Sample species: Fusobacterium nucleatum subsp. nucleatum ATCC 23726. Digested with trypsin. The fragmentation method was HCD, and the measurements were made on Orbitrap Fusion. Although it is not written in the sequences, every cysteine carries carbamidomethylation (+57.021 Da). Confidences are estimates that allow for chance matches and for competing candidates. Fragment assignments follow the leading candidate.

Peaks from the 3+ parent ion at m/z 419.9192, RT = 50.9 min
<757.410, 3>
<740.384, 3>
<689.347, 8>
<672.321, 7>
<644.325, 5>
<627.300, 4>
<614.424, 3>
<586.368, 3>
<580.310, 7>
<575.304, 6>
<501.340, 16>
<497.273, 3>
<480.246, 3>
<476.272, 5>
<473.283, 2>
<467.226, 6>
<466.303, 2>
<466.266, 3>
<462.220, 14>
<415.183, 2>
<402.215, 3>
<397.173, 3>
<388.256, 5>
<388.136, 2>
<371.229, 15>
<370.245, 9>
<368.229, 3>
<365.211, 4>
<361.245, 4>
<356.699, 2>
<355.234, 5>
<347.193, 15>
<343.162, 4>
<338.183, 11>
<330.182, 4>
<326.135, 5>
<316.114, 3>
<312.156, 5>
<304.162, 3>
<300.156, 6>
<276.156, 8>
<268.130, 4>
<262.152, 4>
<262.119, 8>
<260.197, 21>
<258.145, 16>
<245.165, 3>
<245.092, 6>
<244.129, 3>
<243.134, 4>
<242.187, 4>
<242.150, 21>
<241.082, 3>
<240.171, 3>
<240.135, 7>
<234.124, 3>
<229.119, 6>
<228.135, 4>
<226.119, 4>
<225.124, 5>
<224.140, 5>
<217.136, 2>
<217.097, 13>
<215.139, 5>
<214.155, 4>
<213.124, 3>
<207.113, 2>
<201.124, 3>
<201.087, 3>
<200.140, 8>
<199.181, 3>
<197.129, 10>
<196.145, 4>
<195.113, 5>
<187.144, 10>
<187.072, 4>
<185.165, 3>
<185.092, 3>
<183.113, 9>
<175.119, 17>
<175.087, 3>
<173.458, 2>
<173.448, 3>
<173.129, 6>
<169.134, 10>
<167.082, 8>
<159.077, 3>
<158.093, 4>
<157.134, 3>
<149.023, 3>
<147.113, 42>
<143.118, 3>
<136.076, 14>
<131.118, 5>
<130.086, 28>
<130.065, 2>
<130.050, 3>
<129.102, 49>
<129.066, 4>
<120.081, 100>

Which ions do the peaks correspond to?
147.11 -> y1 +K, 260.20 -> y2 +L, 388.26 -> y3 +Q, 501.34 -> y4 +L, 614.42 -> y5 +I, 129.10 -> b2(2+) +KK, 258.15 -> b4(2+) +EE, 644.33 -> b5 +E, 757.41 -> b6 +I, 130.09 -> y1-NH3, 242.19 -> y2-H2O, 370.25 -> y3-H2O, 371.23 -> y3-NH3, 240.17 -> b2-NH3, 368.23 -> b3-H2O, 497.27 -> b4-H2O, 627.30 -> b5-NH3, 740.38 -> b6-NH3, 355.23 -> int ILQ, 388.14 -> int EEE

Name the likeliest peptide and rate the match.
KKEEEILQLK
Confidence in the match: 99%
Alternative assignments: none close
Apparently also in the isolation window: FNIDAEK [z=2] - 262.12 -> b2, 276.16 -> y2, 347.19 -> y3, 462.22 -> y4, 575.30 -> y5, 689.35 -> y6